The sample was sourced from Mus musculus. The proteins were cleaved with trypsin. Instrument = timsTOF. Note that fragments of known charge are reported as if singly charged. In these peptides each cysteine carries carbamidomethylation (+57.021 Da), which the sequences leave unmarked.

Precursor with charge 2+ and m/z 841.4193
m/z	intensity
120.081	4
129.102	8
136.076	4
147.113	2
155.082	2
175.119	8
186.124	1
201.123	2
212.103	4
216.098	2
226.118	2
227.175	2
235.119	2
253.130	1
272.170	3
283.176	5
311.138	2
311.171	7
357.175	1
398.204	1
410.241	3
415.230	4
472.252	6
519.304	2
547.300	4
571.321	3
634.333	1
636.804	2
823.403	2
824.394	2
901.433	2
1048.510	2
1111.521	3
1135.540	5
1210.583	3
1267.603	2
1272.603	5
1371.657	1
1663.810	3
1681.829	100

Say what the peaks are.
ion	m/z
precursor	1681.829
y_1-H2O	129.102
b_4	311.171
y_5	472.252
y_12	1272.603
a_4	283.176
y_11	1135.540
b_6	547.300
b_3	212.103
y_4	415.230
Imm-F	120.081
b_12	1210.583
b_5	410.241
y_6	571.321
b_11	1111.521
y_1	147.113
b_2	155.082
y_9	901.433
y_10	1048.510
a_6	519.304
b_13	1267.603
y_12^2+	636.804
y_4-NH3	398.204
y_13	1371.657
b_7	634.333

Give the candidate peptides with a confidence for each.
PGGVVHSFSQDVGPGNK 99%

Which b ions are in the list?
b2, b3, b4, b5, b6, b7, b11, b12 and b13.

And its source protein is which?
Myeloid-derived growth factor (Mydgf, Q9CPT4), residues 37 to 53.

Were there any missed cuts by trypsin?
Count: 0.

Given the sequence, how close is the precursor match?
We calculate m/z 841.4183, so the error is +1.2 ppm.